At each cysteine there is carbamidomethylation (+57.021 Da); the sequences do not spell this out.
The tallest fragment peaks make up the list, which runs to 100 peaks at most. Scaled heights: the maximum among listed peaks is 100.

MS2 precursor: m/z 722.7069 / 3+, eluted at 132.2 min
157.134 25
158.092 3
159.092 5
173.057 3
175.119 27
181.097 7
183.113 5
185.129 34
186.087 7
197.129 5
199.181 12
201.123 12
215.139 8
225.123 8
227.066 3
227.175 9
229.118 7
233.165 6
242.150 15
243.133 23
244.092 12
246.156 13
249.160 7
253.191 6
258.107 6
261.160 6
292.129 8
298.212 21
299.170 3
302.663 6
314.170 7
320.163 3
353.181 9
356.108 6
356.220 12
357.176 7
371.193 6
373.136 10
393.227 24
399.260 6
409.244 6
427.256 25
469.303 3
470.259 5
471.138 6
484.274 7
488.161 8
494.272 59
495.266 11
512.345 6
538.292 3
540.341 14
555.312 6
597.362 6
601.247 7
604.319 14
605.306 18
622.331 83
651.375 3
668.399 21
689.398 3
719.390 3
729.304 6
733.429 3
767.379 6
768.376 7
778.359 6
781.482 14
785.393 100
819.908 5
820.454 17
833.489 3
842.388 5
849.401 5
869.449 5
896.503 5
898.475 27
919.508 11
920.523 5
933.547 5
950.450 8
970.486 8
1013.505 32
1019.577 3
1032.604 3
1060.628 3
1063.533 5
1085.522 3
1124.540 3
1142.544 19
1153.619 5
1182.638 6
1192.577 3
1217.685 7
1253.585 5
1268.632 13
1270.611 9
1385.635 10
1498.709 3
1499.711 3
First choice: ALLELQLDQEDLYQTFAR
Conf.: 99%
PTMs: none
Theoretical neutral mass: 2165.1004 Da
Intensity explained: 77%
Backbone bonds with an ion: 16 of 17
Fragment assignments: 785.393 (y6), 622.331 (y5), 494.272 (y4), 185.129 (b2), 1013.505 (y8), 898.475 (y7), 175.119 (y1), 157.134 (a2), 427.256 (b4), 393.227 (y3), 243.133 (internal-LE), 668.399 (b6), 298.212 (b3), 1142.544 (y9), 605.306 (y5-NH3), 242.150 (internal-LQ), 781.482 (b7), 540.341 (b5), 604.319 (y5-H2O), 246.156 (y2), 1268.632 (b11), 244.092 (internal-DQ), 356.220 (internal-LLE), 199.181 (internal-LL-CO), 201.123 (internal-LD-CO), 373.136 (internal-DQE), 1385.635 (y11), 227.175 (internal-LL), 353.181 (internal-ELQ-H2O), 1270.611 (y10), 225.123 (internal-LE-H2O), 215.139 (internal-LE-CO), 292.129 (internal-YQ), 488.161 (internal-DQED), 357.176 (internal-QLD), 229.118 (internal-LD), 484.274 (internal-LELQ), 258.107 (internal-QE), 512.345 (a5), 409.244 (b4-H2O), 399.260 (a4), 371.193 (internal-ELQ), 302.663 (y5-H2O++), 767.379 (y6-H2O), 1253.585 (y10-NH3), 896.503 (b8), 1153.619 (b10), 470.259 (internal-LQLD), 1124.540 (y9-H2O), 651.375 (b6-NH3), 1499.711 (y12 isotope), 1498.709 (y12), 158.092 (y1-NH3), 320.163 (internal-TFA), 469.303 (internal-LLEL)

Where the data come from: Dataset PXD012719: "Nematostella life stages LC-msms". The sample analysed here came from Nematostella vectensis. Proteins were proteolysed with trypsin. Note that the data were acquired on Q Exactive with HCD fragmentation.